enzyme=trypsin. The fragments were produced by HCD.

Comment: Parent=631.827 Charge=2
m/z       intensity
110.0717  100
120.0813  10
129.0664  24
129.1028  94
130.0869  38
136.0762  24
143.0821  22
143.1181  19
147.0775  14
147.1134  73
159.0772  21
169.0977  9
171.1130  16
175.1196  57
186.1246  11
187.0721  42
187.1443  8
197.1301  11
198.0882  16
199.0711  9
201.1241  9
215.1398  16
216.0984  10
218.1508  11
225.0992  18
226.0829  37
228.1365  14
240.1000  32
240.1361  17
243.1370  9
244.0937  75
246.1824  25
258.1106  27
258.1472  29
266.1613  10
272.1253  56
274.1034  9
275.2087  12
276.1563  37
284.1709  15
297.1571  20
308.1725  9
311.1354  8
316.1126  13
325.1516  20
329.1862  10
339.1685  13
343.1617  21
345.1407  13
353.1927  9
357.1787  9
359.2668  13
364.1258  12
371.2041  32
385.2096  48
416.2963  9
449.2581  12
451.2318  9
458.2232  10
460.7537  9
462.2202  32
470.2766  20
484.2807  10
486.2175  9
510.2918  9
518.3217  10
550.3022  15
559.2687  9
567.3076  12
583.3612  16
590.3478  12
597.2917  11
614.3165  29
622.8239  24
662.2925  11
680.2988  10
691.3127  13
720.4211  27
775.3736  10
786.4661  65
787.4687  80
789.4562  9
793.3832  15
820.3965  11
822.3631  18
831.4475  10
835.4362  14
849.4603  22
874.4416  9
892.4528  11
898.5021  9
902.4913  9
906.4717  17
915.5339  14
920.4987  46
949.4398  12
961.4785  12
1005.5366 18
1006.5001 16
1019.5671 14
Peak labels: 110.0717 = immonium H; 129.1028 = y1-H2O; 244.0937 = b2; 147.1134 = y1; 920.4987 = y8; 130.0869 = y1-NH3; 226.0829 = b2-H2O; 371.2041 = y3; 720.4211 = y6; 622.8239 = precursor-H2O++; 849.4603 = y7; 343.1617 = b3; 325.1516 = b3-H2O; 470.2766 = y4; 583.3612 = y5; 284.1709 = y2; 793.3832 = b7; 1019.5671 = y9; 961.4785 = b9-H2O; 567.3076 = y10++; 892.4528 = b8; 662.2925 = b6-H2O; 775.3736 = b7-H2O; 266.1613 = y2-H2O; 831.4475 = y7-H2O; 216.0984 = a2; 680.2988 = b6; 902.4913 = y8-H2O; 874.4416 = b8-H2O; 353.1927 = y3-H2O; 460.7537 = y8++; 451.2318 = int(AEHL); 510.2918 = y9++
Top hit: ENVAEHLVSHK
Match confidence: 99%
Formula: C54H87N17O18
Calculated mass: 1261.6415 Da
Explained intensity: 40%
Bond coverage: 10 of 10
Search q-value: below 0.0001
Measured neutral mass: 1261.639 Da
Order taken from the database: none